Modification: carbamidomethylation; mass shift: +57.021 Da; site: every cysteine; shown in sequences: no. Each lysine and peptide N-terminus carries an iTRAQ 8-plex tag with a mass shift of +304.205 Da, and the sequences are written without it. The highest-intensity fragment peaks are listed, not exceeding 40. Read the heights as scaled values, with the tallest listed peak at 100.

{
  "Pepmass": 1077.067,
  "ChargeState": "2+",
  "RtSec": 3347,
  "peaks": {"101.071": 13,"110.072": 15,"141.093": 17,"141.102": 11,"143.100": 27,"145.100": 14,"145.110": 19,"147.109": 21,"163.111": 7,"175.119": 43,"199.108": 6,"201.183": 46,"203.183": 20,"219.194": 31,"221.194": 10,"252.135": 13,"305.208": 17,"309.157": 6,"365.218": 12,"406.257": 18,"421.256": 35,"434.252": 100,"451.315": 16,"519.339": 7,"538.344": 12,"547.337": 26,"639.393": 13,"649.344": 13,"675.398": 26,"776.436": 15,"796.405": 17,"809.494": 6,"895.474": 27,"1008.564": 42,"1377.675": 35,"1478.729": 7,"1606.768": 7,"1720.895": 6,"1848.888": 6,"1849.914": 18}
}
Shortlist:
* EIQTPQGGFNLQDFVR	highly likely, 90%
Modifications: only the fixed ones | Elemental formula: C89[13C]7H149N26[15N]O29 | Calculated monoisotopic mass: 2152.1220 Da | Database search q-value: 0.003 | Residues the ladder does not order: P5-D13, F14-V15
Peak labels: 175.119 -> y1 +R; 421.256 -> y3 +FV; 1377.675 -> y12; 1478.729 -> y13 +T; 1606.768 -> y14 +Q; 434.252 -> b1 +E; 547.337 -> b2 +I; 675.398 -> b3 +Q; 776.436 -> b4 +T; 406.257 -> a1; 519.339 -> a2; 101.071 -> Imm-Q

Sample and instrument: Taxon: Prorocentrum donghaiense. The sample: material: cells; medium: K medium in filtered seawater (30 psu); itraq mix: 19, 22, 25 and 28 °C, two biological replicates each. Protein cleavage by trypsin. The fragmentation method was HCD, and the measurements were made on Q Exactive.